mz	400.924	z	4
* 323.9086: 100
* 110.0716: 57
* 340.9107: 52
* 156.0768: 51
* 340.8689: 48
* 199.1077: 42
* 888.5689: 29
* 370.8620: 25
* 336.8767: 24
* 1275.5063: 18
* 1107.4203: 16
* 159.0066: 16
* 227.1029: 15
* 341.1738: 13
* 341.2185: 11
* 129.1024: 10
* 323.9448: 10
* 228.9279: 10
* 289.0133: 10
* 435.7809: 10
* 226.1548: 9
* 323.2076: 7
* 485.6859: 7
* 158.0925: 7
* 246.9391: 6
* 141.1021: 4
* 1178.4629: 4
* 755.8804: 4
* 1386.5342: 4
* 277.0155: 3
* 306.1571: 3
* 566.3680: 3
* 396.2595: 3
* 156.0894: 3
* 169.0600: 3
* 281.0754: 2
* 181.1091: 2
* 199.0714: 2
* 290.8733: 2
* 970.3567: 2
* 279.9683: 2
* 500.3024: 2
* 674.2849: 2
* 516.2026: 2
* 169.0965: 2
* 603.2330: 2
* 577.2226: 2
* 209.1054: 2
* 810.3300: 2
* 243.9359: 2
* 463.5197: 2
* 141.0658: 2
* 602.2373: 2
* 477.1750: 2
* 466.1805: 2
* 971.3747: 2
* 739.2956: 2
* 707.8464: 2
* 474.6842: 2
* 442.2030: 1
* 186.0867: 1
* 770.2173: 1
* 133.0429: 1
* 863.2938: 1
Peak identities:
imm(H)	110.0716
imm(C(cam))	133.0429
y1	156.0768
y2-H2O	209.1054
internal-PAH	306.1571
y4	442.2030
y8-NH3 2+	477.1750
y8 2+	485.6859
y5	602.2373
internal-PAHC[Carbamidomethyl]AH	674.2849
y6	739.2956
y7	810.3300
y8	970.3567
y9	1107.4203
y10	1178.4629
y11	1275.5063
y12-H2O	1386.5342
Call: VPEPAHC[Carbamidomethyl]AHC[Carbamidomethyl]NTAH
Match confidence: 0.99
Other possibilities: nothing close
Elemental formula: C65H97N23O21S2 | Theoretical neutral mass: 1599.6671 Da | Measured neutral mass: 1599.667 Da | Peptide ends: one end was not made by the enzyme

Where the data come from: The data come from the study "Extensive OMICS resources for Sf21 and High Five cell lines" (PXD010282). The study's record names Spodoptera frugiperda and Trichoplusia ni. Sample details: strain: Sf21; material: cells; extract: tryptic peptides, high pH reversed-phase prefractionated; method: MaxQuant Andromeda peak list, HCD FTMS. enzyme=trypsin. Charge deconvolution was applied to those fragments whose charge was readable.